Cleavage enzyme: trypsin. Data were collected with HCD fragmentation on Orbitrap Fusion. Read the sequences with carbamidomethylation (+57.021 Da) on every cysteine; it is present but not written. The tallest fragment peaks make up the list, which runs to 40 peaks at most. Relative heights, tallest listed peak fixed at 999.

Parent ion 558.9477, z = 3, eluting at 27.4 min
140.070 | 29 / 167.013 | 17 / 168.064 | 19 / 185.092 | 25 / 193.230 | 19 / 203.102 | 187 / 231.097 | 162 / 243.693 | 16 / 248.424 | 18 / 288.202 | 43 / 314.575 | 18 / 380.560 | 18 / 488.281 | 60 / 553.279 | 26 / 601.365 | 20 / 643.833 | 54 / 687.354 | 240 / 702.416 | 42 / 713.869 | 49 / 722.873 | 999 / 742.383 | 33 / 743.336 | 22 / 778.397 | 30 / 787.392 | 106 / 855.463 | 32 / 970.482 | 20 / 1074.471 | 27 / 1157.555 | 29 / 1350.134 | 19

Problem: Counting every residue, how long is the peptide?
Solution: 15 amino acid residues.

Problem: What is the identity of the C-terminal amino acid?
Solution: Arginine (R).

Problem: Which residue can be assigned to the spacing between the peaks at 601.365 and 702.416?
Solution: They sit 101.051 apart, and that matches threonine (T) (residue mass 101.048).

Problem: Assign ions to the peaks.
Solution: [(288.202, "y2"), (488.281, "y4"), (601.365, "y5"), (702.416, "y6"), (643.833, "y11²⁺"), (687.354, "y12²⁺"), (722.873, "y13²⁺"), (787.392, "y14²⁺"), (231.097, "b2"), (1074.471, "b10"), (713.869, "y13-H2O²⁺"), (743.336, "b7-H2O"), (203.102, "a2")]

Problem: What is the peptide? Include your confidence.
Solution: TEASSREPDTLAELR
Probability correct: 0.99
Alternatives: -

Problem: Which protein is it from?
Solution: Short chain dehydrogenase (FEAC_14400, A0A0D8FU45), residues 201 to 215.

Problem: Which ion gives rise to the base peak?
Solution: The peak at m/z 722.873 is the ion y13²⁺, which here means the last 13 residues (ASSREPDTLAELR), charge 2+.

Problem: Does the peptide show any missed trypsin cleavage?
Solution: 1 left uncut: after R6.